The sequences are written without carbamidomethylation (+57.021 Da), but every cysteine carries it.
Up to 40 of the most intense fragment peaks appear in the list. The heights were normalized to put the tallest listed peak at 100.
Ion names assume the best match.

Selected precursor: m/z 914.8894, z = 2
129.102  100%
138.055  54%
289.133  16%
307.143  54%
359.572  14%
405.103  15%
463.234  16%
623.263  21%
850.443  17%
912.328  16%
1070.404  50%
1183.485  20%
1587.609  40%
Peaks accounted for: 129.102 -> y1-H2O, 289.133 -> y2-H2O, 307.143 -> y2, 405.103 -> int CED, 463.234 -> y4, 623.263 -> y5, 912.328 -> y7, 1070.404 -> y9, 1183.485 -> y10, 1587.609 -> y13
Peptide call: KICEDLGTCECGVCK
P(correct): 99%
Other candidates: none
Formula: C71H121N21O27S4
Theoretical neutral mass: 1827.7624 Da
Explained intensity: 80%
Protein: Integrin beta (DPMN_058426, A0A9D4HFH2)
Location: 530-544
Order not fixed by the main ion series: K1-I2, C3-D5, G7-T8, C9-E10, G12-V13, C14-K15

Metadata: organism=Dreissena polymorpha. The protease here was trypsin. Acquisition instrument: Q Exactive HF.